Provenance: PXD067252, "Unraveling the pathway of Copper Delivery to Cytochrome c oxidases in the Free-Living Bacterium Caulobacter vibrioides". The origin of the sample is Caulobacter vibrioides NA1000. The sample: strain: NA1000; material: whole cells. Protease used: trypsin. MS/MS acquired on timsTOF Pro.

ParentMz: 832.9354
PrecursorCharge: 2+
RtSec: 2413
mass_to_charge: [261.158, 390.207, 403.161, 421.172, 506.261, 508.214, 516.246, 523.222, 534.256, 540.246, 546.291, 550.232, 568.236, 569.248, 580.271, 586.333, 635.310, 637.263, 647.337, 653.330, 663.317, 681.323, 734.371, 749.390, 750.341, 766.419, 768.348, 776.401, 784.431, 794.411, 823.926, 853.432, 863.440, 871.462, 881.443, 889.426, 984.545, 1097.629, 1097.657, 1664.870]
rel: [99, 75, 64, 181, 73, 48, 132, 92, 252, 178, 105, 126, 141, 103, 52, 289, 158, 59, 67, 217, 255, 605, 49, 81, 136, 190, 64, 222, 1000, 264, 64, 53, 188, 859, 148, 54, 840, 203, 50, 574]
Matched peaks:
390.207: y3 +TNR
586.333: y5 +PV
784.431: y7 +PT
871.462: y8 +S
984.545: y9 +L
1097.629: y10 +I
421.172: b4
568.236: b5 +F
681.323: b6 +I
794.411: b7 +L
881.443: b8 +S
766.419: y7-H2O
403.161: b4-H2O
550.232: b5-H2O
663.317: b6-H2O
776.401: b7-H2O
540.246: a5
653.330: a6
823.926: p-H2O++
1664.870: p
261.158: internal FI
Peptide matches:
* FTGDFILSPTPVTNR, 0.99
Mods: none; Elemental formula: C76H117N19O23; Bond coverage: 7 of 14; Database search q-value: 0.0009; From protein: TonB-dependent outer membrane receptor (CCNA_01155, A0A0H3C8S1); Protein positions: 405-419; Protein's organism: Caulobacter vibrioides; Precursor neutral mass: 1663.856 Da; Cleavage: one end was not made by the enzyme